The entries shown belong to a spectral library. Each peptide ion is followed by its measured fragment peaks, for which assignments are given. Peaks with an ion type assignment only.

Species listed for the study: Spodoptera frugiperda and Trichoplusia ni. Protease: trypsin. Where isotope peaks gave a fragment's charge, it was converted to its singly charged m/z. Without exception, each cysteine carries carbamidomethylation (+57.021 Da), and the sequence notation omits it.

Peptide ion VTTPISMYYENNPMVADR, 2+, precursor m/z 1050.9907
[175.119,21] <y1>, [183.112,10] <b2-18>, [183.150,26] <int PI-28>, [211.143,7] <int PI>, [298.176,23] <int PIS>, [361.185,19] <y3>, [688.346,35] <y6>, [802.389,17] <y7>
[916.428,26] <y8>, [1041.967,22] <p-18(2+)>, [1045.476,35] <y9>, [1208.535,100] <y10>, [1371.592,88] <y11>, [1502.618,40] <y12>, [1572.647,9] <y13-17>, [1589.667,92] <y13>
[1702.746,7] <y14>, [1799.811,12] <y15>
Estimated probability: 99%